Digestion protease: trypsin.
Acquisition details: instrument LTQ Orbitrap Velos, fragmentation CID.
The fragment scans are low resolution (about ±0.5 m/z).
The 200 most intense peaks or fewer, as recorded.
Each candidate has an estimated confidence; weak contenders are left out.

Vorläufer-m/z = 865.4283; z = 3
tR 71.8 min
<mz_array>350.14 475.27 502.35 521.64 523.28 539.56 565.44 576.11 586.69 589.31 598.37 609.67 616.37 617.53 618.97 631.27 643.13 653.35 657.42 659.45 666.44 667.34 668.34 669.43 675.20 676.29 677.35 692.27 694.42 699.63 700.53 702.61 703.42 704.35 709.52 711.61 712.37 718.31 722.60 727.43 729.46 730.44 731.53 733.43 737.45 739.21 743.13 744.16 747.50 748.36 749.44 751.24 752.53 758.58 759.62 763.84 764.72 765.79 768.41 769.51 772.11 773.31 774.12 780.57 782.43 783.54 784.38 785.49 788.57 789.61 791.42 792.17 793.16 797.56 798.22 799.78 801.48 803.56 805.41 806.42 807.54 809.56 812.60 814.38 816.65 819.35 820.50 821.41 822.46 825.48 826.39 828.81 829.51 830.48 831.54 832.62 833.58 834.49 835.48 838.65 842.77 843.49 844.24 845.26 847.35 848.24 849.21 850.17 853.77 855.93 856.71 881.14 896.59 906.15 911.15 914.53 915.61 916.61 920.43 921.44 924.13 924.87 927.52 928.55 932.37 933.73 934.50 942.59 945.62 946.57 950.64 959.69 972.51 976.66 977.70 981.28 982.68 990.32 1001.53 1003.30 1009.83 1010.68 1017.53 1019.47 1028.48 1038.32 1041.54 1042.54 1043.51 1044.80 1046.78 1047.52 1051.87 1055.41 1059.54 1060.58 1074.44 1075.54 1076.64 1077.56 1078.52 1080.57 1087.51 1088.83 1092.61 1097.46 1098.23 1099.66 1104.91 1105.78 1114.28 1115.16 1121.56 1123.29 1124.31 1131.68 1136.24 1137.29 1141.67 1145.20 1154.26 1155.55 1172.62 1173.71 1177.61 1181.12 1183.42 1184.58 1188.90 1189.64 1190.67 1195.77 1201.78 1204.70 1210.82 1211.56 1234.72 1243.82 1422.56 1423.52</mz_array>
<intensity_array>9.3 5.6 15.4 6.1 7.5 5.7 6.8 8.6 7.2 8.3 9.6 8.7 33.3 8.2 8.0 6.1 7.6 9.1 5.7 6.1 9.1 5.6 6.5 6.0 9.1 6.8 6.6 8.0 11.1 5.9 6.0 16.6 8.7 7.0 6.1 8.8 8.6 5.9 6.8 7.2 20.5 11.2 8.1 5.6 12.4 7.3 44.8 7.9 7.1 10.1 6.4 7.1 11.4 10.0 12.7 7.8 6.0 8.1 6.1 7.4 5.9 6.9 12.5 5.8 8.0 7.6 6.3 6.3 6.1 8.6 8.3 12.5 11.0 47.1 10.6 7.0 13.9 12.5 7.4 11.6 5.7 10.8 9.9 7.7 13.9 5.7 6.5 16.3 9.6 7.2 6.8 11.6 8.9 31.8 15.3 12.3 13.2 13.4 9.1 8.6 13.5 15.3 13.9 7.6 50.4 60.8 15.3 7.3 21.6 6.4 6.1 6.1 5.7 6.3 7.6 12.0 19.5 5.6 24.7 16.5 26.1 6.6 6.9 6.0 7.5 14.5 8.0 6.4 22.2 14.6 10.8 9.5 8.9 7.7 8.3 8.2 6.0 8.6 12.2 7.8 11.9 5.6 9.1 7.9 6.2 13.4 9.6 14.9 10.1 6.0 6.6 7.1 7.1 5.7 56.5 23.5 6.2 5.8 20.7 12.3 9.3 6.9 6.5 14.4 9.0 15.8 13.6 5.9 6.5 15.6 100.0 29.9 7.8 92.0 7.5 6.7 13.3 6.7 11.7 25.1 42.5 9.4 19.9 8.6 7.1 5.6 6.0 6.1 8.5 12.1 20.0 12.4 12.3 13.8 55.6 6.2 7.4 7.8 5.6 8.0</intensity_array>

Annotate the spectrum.
502.35 [y4], 616.37 [y5 +N], 729.46 [y6 +L], 830.48 [y7 +T], 945.62 [y8 +D], 1059.54 [y9 +N], 1172.62 [y10 +L], 924.13 [y17^2], 959.69 [y18^2 +A], 1123.29 [y21^2 +PET], 1204.70 [y22^2 +Y], 350.14 [b3 +SVY], 748.36 [b7], 1422.56 [b14], 1097.46 [b21^2], 1154.26 [b22^2 +L], 1210.82 [b23^2 +L], 598.37 [y5-18], 927.52 [y8-18], 1041.54 [y9-18], 1042.54 [y9-17], 1114.28 [y21-18^2], 932.37 [b9-17], 617.53 [y5 M+1], 730.44 [y6 M+1], 749.44 [b7 M+1], 831.54 [y7 M+1], 946.57 [y8 M+1], 1043.51 [y9-17 M+1], 1060.58 [y9 M+1], 1173.71 [y10 M+1]

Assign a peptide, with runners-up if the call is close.
SVYPETANSNNSSALNDTLNTLLR [confident]

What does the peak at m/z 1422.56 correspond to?
At m/z 1422.56 the ion is b14, which denotes the first 14 residues (SVYPETANSNNSSA), charge 1+.

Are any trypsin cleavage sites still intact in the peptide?
No site was missed.